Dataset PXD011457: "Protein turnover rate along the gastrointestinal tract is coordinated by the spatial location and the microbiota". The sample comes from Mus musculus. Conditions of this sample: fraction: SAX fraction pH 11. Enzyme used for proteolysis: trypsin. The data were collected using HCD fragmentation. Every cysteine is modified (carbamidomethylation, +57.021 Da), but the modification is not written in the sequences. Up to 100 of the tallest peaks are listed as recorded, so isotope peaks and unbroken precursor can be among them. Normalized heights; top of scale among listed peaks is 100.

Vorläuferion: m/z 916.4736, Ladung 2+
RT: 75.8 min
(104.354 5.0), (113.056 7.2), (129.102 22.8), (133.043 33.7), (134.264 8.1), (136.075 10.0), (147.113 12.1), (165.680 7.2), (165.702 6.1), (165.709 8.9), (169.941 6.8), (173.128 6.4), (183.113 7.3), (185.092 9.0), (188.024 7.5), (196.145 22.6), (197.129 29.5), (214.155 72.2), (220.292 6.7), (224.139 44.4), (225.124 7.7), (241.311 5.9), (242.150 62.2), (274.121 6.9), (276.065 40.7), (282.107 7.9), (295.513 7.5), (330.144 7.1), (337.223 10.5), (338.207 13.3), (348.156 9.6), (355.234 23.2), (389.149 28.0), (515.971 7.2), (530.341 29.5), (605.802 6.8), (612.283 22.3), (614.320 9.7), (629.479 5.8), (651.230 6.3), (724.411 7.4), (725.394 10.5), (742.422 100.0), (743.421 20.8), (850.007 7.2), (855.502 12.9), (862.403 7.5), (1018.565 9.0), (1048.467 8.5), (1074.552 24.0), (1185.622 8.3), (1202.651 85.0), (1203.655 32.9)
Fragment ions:
129.102 y1-H2O+
133.043 Imm-C(cam)
136.075 Imm-Y
147.113 y1+
185.092 internal PS
214.155 a2+
224.139 b2-H2O+
225.124 b2-NH3+
242.150 b2+
274.121 internal IC
276.065 internal CD
330.144 internal PSY-H2O
337.223 b3-H2O+
338.207 b3-NH3+
348.156 internal PSY
355.234 b3+
389.149 internal ICD
530.341 y4+
612.283 b5-H2O+
724.411 y6-H2O+
725.394 y6-NH3+
742.422 y6+
743.421 y6+ 13C
855.502 y7+
1018.565 y8+
1185.622 y10-NH3+
1202.651 y10+
1203.655 y10+ 13C
Best match: QLICDPSYIPDRVQK
ID confidence: confident, 99%
Competing matches: none
Modified residues: only the fixed ones; Calculated monoisotopic mass: 1830.9298 Da; Share of listed intensity explained: 76%; Bond coverage: 8 of 14; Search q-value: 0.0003; Organism: Mus musculus; Measured neutral mass: 1830.933 Da; Order not shown by the fragments: Q1-L2, C4-D5, P6-S7, P10-D11, R12-Q14